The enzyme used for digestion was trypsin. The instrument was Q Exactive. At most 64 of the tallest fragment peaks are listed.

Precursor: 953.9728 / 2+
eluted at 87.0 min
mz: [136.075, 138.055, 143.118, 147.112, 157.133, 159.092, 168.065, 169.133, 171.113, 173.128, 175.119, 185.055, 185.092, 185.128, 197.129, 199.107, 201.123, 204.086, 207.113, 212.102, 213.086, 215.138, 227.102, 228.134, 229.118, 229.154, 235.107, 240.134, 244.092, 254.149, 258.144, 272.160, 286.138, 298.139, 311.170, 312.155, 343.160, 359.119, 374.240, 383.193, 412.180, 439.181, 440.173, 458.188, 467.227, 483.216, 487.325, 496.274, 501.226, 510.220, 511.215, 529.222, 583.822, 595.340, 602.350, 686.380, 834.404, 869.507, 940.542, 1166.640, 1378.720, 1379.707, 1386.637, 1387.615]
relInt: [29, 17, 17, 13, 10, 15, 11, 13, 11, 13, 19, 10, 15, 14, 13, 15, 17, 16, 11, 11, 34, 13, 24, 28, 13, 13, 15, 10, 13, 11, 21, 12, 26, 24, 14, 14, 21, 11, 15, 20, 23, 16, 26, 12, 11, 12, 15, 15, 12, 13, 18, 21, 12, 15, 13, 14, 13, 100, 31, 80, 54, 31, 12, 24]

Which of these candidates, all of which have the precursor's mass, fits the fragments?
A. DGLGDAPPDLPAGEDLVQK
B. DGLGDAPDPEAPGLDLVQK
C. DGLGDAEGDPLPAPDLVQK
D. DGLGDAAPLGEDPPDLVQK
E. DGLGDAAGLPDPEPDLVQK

Best fit: B

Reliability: 0.99
Peak annotations: 147.11 y1, 228.13 internal GLG, 244.09 internal GDA, 258.14 a3, 286.14 b3, 298.14 internal PEA, 343.16 b4, 374.24 y3, 383.19 internal PGLD, 439.18 internal PDPE, 440.17 b5-H2O, 458.19 b5, 487.33 y4, 496.27 internal PGLDL, 501.23 a6, 510.22 internal PDPEA, 511.22 b6-H2O, 529.22 b6, 583.82 y11++, 595.34 internal PGLDLV, 602.35 y5, 869.51 y8, 940.54 y9, 1166.64 y11, 1378.72 y13